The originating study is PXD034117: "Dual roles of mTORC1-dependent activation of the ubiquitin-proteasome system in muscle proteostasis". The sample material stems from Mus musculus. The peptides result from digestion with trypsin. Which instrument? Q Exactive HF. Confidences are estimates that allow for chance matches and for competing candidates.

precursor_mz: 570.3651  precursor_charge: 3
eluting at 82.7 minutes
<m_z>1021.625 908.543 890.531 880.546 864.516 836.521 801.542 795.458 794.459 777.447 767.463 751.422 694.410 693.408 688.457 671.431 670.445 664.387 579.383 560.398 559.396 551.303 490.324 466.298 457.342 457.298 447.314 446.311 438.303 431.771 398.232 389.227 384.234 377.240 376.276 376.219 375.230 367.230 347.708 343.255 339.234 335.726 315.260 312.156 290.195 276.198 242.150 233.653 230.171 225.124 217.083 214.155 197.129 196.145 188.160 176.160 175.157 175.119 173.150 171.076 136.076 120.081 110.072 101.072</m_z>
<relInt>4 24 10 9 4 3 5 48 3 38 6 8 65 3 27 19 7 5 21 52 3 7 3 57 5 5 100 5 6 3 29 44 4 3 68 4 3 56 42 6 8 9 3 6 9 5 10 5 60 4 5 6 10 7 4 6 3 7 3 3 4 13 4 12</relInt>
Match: (+229.16)-HVLDTLIQLAK(+229.16) 99%
Monoisotopic mass: 1708.0653 Da; Cleavages seen: 10 of 10; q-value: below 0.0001; From protein: E3 ubiquitin-protein ligase HUWE1 (Huwe1, Q7TMY8); Measured neutral mass: 1708.073 Da; Order not fixed by the main ion series: none
Fragment matches: {"y2": 447.31, "y1": 376.28, "b4": 694.41, "cleaved tag": 230.17, "b2": 466.30, "b1": 367.23, "y3": 560.40, "b5": 795.46, "b5-18(2+)": 389.23, "b4(2+)": 347.71, "b5-18": 777.45, "b5(2+)": 398.23, "y4": 688.46, "b6": 908.54, "b3": 579.38, "y4-17": 671.43, "Q immonium": 101.07, "b6-18": 890.53, "int. IQ": 242.15, "b3(2+)": 290.20, "a6": 880.55, "a1": 339.23, "y4-18": 670.45, "a5": 767.46, "a2": 438.30, "int. IQ-28": 214.16, "y5": 801.54, "b2(2+)": 233.65, "int. DT": 217.08, "b7": 1021.63, "H immonium": 110.07}